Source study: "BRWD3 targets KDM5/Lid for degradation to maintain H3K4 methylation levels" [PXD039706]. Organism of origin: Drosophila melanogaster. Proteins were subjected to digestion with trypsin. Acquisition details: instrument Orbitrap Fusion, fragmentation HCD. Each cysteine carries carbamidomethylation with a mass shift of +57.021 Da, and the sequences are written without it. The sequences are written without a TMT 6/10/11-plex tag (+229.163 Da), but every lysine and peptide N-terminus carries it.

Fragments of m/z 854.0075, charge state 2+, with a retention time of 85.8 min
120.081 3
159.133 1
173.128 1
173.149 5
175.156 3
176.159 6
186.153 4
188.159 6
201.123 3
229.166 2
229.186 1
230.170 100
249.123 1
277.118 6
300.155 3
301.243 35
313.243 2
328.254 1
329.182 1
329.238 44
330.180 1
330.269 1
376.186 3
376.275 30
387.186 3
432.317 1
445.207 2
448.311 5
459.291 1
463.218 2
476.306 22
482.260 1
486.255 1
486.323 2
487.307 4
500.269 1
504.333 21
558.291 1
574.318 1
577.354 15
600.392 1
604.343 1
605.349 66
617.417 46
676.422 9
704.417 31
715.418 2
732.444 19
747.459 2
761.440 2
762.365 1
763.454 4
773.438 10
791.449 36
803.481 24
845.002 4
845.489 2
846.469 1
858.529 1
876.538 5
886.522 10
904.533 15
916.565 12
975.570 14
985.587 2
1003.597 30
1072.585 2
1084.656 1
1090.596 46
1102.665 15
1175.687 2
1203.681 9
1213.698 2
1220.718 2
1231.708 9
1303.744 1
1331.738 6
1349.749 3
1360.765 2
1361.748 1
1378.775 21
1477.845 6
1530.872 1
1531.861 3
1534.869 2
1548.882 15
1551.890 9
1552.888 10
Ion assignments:
- 376.275: y1 +K
- 504.333: y2 +Q
- 617.417: y3 +L
- 732.444: y4 +D
- 803.481: y5 +A
- 916.565: y6 +L
- 1003.597: y7 +S
- 1102.665: y8 +V
- 1231.708: y9 +E
- 1378.775: y10 +F
- 329.238: b1 +V
- 476.306: b2 +F
- 605.349: b3 +E
- 704.417: b4 +V
- 791.449: b5 +S
- 904.533: b6 +L
- 975.570: b7 +A
- 1090.596: b8 +D
- 1203.681: b9 +L
- 1331.738: b10 +Q
- 486.323: y2-H2O
- 487.307: y2-NH3
- 600.392: y3-NH3
- 715.418: y4-NH3
- 985.587: y7-H2O
- 1084.656: y8-H2O
- 1213.698: y9-H2O
- 1360.765: y10-H2O
- 1361.748: y10-NH3
- 773.438: b5-H2O
- 886.522: b6-H2O
- 1072.585: b8-H2O
- 301.243: a1
- 448.311: a2
- 577.354: a3
- 676.422: a4
- 763.454: a5
- 876.538: a6
- 1175.687: a9
- 1303.744: a10
- 845.002: prec-H2O 2+
- 845.489: prec-NH3 2+
- 173.128: int SL-CO
- 201.123: int SL
- 249.123: int FE-CO
- 277.118: int FE
- 300.155: int LAD
- 376.186: int FEV
- 387.186: int SLAD
- 463.218: int FEVS
- 120.081: imm(F)
- 230.170: whole tag
Matches:
1. VFEVSLADLQK | almost certain
Formula: C73[13C]8H133N15[15N]2O22; Matched intensity: 88%; Backbone bonds with an ion: 10 of 10; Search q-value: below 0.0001; Stretches of unproven order: none